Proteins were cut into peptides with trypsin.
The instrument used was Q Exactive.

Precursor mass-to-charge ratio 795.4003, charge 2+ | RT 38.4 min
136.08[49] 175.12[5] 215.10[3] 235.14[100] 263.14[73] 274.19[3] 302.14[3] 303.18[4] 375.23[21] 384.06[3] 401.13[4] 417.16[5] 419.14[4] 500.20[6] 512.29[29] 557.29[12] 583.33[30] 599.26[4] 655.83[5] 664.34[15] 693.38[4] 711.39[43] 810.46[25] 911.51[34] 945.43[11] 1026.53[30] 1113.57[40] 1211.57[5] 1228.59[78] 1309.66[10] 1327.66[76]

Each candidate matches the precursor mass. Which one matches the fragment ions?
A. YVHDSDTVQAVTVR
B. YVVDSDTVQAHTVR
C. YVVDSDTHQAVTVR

Final answer: B, YVVDSDTVQAHTVR.

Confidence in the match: very high
Peak identities:
y1 +R: 175.12
y2 +V: 274.19
y3 +T: 375.23
y4 +H: 512.29
y5 +A: 583.33
y6 +Q: 711.39
y7 +V: 810.46
y8 +T: 911.51
y9 +D: 1026.53
y10 +S: 1113.57
y10++: 557.29
y11 +D: 1228.59
y12 +V: 1327.66
y12++: 664.34
b2 +YV: 263.14
y6-H2O: 693.38
y11-NH3: 1211.57
y12-H2O: 1309.66
a2: 235.14
int VD: 215.10
int VDS: 302.14
int VDSD: 417.16
int DSDT: 419.14
imm. Y: 136.08